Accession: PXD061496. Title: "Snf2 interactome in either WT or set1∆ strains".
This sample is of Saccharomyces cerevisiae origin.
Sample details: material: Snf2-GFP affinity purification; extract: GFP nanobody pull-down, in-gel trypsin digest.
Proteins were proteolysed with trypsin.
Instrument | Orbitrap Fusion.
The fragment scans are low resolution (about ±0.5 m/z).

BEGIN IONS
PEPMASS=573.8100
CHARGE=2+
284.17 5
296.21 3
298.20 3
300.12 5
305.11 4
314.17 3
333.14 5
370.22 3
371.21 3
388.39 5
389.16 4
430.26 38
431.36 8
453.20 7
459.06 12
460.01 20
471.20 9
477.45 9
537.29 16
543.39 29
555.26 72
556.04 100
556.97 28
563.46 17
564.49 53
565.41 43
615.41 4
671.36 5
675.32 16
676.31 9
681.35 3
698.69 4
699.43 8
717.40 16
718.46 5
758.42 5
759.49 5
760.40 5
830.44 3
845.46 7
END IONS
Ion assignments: 333.14 y3 +GTR; 430.26 y4 +P; 543.39 y5 +I; 671.36 y6 +Q; 758.42 y7 +S; 845.46 y8 +S; 717.40 b7; 284.17 b3-H2O; 699.43 b7-H2O; 564.49 prec-H2O(2+); 431.36 y4 iso1; 718.46 b7 iso1
Shortlist:
* STISSQIPGTR (confidence 99%)
Mods: none | Elemental formula: C47H83N15O18 | Monoisotopic mass: 1145.6041 Da | Share of listed intensity explained: 31% | Bonds covered: 6 of 10 | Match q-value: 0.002 | Order not shown by the fragments: S1-I3, G9-R11